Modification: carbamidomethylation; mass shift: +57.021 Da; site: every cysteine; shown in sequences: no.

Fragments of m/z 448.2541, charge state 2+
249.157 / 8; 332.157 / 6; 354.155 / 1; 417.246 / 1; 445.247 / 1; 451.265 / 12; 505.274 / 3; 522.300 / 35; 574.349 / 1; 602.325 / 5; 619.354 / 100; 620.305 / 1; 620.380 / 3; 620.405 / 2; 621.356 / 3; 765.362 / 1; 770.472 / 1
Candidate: YIPAYIR
Estimated confidence: 95%
Modified residues: none
Theoretical neutral mass: 894.4963 Da
Explained intensity: 89%
Protein: SapC surface layer protein (CCNA_00215, A0A0H3C4Q7)
Location: 99-105
Taxon: Caulobacter vibrioides
Precursor neutral mass: 894.494 Da
Residues the ladder does not order: Y1-I2, Y5-R7
Explained peaks:
249.157 / 8 a2; 332.157 / 6 none; 354.155 / 1 none; 417.246 / 1 none; 445.247 / 1 b4; 451.265 / 12 y3; 505.274 / 3 y4-17; 522.300 / 35 y4; 574.349 / 1 none; 602.325 / 5 y5-17; 619.354 / 100 y5; 620.305 / 1 none; 620.380 / 3 none; 620.405 / 2 none; 621.356 / 3 none; 765.362 / 1 none; 770.472 / 1 none

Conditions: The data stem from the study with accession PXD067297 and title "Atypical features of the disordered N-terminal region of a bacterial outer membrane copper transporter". Origin (species): Caulobacter vibrioides NA1000. Recorded for this sample: strain: NA1000; medium: PYE. Proteins were proteolysed with trypsin. Analysis was carried out on timsTOF Pro.